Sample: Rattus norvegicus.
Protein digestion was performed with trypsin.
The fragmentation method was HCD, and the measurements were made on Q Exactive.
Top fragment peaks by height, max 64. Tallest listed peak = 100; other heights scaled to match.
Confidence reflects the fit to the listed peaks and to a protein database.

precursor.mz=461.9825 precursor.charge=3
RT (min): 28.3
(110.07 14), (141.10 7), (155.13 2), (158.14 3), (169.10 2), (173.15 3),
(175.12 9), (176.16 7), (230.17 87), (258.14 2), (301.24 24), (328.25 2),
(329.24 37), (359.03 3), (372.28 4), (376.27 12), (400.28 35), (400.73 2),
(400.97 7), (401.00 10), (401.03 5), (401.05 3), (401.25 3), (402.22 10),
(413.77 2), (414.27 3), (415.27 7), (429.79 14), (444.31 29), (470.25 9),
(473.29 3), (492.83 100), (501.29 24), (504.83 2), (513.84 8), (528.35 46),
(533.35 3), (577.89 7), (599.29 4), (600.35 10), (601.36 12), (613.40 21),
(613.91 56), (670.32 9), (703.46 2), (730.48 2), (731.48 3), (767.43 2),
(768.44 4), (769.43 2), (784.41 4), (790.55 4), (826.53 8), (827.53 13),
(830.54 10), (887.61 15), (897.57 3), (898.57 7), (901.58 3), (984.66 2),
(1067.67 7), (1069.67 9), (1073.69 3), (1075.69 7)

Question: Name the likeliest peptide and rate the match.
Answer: [TMT6plex]-VAPPGK[TMT6plex]K[TMT6plex] (very likely)

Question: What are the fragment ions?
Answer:
492.83	y5++
230.17	intact tag
528.35	y6++
329.24	b1
400.28	b2
444.31	y4++
301.24	a1
887.61	y4
376.27	y1
141.10	int. AP-CO
372.28	a2
790.55	y3
169.10	int. AP
504.83	b6++
984.66	y5

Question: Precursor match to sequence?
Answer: Calculation gives m/z 461.9812, hence an error of +2.8 ppm.

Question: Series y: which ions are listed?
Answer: y1, y3, y4, y5 and y6.